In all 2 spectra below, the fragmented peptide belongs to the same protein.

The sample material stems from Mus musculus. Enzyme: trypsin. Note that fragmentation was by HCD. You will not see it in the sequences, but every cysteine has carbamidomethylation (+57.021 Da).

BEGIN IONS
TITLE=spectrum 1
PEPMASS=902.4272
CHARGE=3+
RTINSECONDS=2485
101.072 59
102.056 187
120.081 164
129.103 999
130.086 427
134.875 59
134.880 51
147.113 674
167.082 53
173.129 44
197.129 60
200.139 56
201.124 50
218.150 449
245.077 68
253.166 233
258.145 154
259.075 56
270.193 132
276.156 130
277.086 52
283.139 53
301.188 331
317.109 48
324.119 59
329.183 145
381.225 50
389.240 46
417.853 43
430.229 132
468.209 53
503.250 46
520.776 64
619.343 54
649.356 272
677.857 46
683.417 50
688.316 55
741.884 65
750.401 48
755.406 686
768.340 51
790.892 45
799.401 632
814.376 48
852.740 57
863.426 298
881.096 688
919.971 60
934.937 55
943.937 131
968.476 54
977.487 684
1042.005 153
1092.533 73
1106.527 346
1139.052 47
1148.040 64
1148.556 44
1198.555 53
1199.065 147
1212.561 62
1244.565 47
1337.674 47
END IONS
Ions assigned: y1 +K at 147.113, y2 +A at 218.150, b2 +LR at 270.193, b6 at 755.406, b8^2 +ER at 520.776, b11^2 +NSL at 677.857, b12^2 +Q at 741.884, b13^2 +D at 799.401, b14^2 +Q at 863.426, b15^2 +L at 919.971, b16^2 +D at 977.487, b17^2 +E at 1042.005, b18^2 +E at 1106.527, b20^2 +M[Oxidation]E at 1244.565, y1-H2O at 129.103, y1-NH3 at 130.086, y2-H2O at 200.139, y2-NH3 at 201.124, y3-H2O at 329.183, y4-CH4SO at 430.229, y6-CH4SO at 688.316, b2-NH3 at 253.166, b3-NH3 at 381.225, b11-NH3 at 1337.674, b13-NH3^2 at 790.892, b16-H2O^2 at 968.476, precursor-CH4SO^3 at 881.096, int(ED) at 245.077, int(EM[Oxidation]-H2O) at 259.075, int(EM[Oxidation]) at 277.086, immonium Q at 101.072, immonium E at 102.056
Potential peptides:
1. LRQLEDERNSLQDQLDEEM[Oxidation]EAK (prob. 99%)

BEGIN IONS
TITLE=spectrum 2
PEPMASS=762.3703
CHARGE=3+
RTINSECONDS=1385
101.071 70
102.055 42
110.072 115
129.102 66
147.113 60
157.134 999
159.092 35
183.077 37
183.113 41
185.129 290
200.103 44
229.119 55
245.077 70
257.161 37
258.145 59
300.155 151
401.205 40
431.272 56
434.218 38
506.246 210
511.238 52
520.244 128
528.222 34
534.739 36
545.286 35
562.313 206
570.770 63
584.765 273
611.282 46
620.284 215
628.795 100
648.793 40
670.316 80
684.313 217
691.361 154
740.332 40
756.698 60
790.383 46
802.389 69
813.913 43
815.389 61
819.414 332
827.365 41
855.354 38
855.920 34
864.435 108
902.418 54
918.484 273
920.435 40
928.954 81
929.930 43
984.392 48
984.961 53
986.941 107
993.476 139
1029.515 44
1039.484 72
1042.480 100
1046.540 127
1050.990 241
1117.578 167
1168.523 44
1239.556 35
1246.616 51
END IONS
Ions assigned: y1 +K at 147.113, y3 +RQ at 431.272, y4 +M at 562.313, y5 +E at 691.361, y6 +Q at 819.414, y7 +V at 918.484, y8 +Q at 1046.540, y9 +A at 1117.578, y10 +E at 1246.616, y13^2 +RSH at 813.913, y14^2 +T at 864.435, y15^2 +E at 928.954, y16^2 +E at 993.476, y17^2 +D at 1050.990, b2 +AL at 185.129, b3 +D at 300.155, b7 at 815.389, b8 +S at 902.418, b9 +H at 1039.484, b9^2 at 520.244, b10 +E at 1168.523, b10^2 at 584.765, b11 +A at 1239.556, b11^2 at 620.284, b12^2 +Q at 684.313, y1-H2O at 129.102, y2-H2O at 257.161, y2-NH3 at 258.145, y4-NH3 at 545.286, y6-NH3 at 802.389, y6-H2O^2 at 401.205, y8-NH3 at 1029.515, y14-NH3^2 at 855.920, y15-NH3^2 at 920.435, y16-NH3^2 at 984.961, y17-NH3^2 at 1042.480, b9-H2O^2 at 511.238, b11-H2O^2 at 611.282, a2 at 157.134, precursor-NH3^3 at 756.698, int(AQ) at 200.103, int(LD) at 229.119, int(DE) at 245.077, immonium Q at 101.071, immonium E at 102.055, immonium H at 110.072
Potential peptides:
1. ALDEETRSHEAQVQEMRQK (prob. 99%)

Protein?
Myosin-11 (Myh11, O08638).